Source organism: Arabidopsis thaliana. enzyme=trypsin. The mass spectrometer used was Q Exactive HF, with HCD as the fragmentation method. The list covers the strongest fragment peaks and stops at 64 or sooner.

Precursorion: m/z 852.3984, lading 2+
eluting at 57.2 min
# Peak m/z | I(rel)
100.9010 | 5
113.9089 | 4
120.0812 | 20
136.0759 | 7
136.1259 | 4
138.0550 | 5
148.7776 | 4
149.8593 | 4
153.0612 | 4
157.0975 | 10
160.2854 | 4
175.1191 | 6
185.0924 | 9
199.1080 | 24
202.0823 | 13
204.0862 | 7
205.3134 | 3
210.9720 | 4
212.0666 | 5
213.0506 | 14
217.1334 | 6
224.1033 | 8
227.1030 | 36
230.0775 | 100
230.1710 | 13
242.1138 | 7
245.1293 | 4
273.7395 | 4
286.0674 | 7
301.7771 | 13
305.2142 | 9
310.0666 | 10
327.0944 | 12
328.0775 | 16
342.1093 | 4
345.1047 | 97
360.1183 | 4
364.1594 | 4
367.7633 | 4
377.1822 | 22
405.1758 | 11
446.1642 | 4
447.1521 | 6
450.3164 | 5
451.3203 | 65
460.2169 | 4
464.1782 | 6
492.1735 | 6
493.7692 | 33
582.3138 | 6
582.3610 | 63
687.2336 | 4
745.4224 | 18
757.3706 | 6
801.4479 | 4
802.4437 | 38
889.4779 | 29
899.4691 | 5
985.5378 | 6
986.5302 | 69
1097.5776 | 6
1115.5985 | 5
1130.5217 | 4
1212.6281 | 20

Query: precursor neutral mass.
1702.782 Da, calculated as (m/z − 1.00728) × 2.

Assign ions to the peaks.
- y1 +K(tmtpro), 451.3203
- y2 +M, 582.3610
- y3 +Y, 745.4224
- y4 +G, 802.4437
- y5 +S, 889.4779
- y6 +P, 986.5302
- y6 2+, 493.7692
- y8 +PE, 1212.6281
- b2 +ND, 230.0775
- b3 +D, 345.1047
- b4 +F, 492.1735
- b2-H2O, 212.0666
- b2-NH3, 213.0506
- b3-H2O, 327.0944
- b3-NH3, 328.0775
- a2, 202.0823
- a4, 464.1782
- int(PS-CO), 157.0975
- int(PS), 185.0924
- int(PE-CO), 199.1080
- int(FP-CO), 217.1334
- int(PSG-H2O), 224.1033
- int(PE), 227.1030
- int(PSG), 242.1138
- int(FP), 245.1293
- int(PSGY), 405.1758
- immonium F, 120.0812
- immonium Y, 136.0759
- whole tag, 305.2142

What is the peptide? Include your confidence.
NDDFPEPSGYMK(tmtpro) (prob. 99%)